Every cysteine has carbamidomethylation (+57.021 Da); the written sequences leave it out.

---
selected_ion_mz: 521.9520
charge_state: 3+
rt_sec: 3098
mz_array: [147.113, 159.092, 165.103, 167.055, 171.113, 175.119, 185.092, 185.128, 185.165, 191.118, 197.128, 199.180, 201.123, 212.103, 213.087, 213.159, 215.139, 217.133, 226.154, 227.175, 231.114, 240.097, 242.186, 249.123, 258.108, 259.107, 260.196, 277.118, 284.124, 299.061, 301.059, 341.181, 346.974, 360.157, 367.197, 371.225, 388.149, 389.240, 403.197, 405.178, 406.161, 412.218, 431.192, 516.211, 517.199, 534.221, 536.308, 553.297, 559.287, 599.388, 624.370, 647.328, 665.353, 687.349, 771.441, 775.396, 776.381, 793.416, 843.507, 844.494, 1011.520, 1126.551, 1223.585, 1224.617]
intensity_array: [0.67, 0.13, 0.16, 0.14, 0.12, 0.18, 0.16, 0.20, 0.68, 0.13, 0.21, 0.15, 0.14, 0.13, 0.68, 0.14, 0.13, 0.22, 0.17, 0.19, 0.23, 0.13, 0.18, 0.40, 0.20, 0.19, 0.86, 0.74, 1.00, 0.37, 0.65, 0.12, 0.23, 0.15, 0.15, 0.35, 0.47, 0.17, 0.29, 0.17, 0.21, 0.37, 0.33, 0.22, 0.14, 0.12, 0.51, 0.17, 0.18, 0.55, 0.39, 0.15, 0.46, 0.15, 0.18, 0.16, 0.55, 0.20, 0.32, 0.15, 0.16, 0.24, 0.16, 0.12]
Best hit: VLKPDAFQEFELK (confidence 99%)
PTMs: none; Precursor mass error: -0.2 ppm; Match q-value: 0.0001; Taxon: Madurella mycetomatis; Precursor neutral mass: 1562.834 Da; Order taken from the database: V1-L2
Ions assigned: 147.113: y1, 185.165: a2, 213.159: b2, 242.186: y2-H2O, 260.196: y2, 284.124: int. PDA, 341.181: int. KPD, 371.225: y3-H2O, 388.149: int. EFE-H2O, 389.240: y3, 405.178: int. FQE, 406.161: int. EFE, 412.218: int. KPDA, 431.192: int. PDAF, 534.221: int. QEFE, 536.308: y4, 624.370: b6, 647.328: y5-H2O, 665.353: y5, 771.441: b7, 775.396: y6-H2O, 776.381: y6-NH3, 793.416: y6, 1011.520: y8, 1126.551: y9, 1223.585: y10

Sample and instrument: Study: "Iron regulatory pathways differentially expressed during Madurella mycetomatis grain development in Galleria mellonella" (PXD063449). Organism(s): Madurella mycetomatis. Sample conditions: strain: MM55; material: mycelia; treatment: iron limitation; time: 7 days; medium: iron-deplete yeast nitrogen base with glucose and glutamine, pH 6.5; extract: SDS lysate, FASP tryptic digest. The proteins underwent trypsin digestion. The peptide ions were fragmented by HCD; the mass spectrometer was Q Exactive.